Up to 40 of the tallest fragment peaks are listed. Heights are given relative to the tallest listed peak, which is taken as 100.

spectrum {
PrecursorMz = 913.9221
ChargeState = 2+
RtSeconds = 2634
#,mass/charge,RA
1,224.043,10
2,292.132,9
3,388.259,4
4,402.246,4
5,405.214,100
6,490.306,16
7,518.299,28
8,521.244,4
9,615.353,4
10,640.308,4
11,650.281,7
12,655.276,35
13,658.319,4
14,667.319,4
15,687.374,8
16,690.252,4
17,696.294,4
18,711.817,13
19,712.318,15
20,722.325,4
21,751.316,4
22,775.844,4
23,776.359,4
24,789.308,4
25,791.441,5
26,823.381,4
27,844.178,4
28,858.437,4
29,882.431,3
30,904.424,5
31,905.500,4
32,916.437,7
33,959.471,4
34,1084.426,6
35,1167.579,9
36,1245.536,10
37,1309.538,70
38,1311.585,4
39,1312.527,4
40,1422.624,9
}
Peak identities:
521.244 y4
650.281 y5
1084.426 y9
1309.538 y11
655.276 y11(2+)
1422.624 y12
711.817 y12(2+)
775.844 y13(2+)
405.214 b3
518.299 b4
615.353 b5
959.471 b8
1245.536 y11-CH4SO
490.306 a4
292.132 internal YQ
712.318 y12(2+) iso1
Sequences that fit: {"LYQIPQTDM[Oxidation]AEC[Propionamide]AEK": "99%"}
Calculated monoisotopic mass: 1825.8226 Da
Matched intensity: 74%
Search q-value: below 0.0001
Protein match: Neurofibromin (NF1, P21359)
Location: 234-248
Species: Homo sapiens
Order taken from the database: L1-Y2, T7-D8, M9-A10, C12-K15

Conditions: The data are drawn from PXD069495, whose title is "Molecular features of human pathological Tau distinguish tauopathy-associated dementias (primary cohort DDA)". Derived from Homo sapiens. Cortex homogenised, sarkosyl-insoluble fraction isolated by ultracentrifugation, FASP trypsin digestion with acrylamide alkylation, C18 desalting; nanoElute C18 90 min gradient on timsTOF Pro in DDA-PASEF mode. Experimental condition: material: cerebral cortex; clinical group: chronic traumatic encephalopathy; extract: sarkosyl-insoluble fraction. Protease for the digest: trypsin. Which instrument? timsTOF Pro.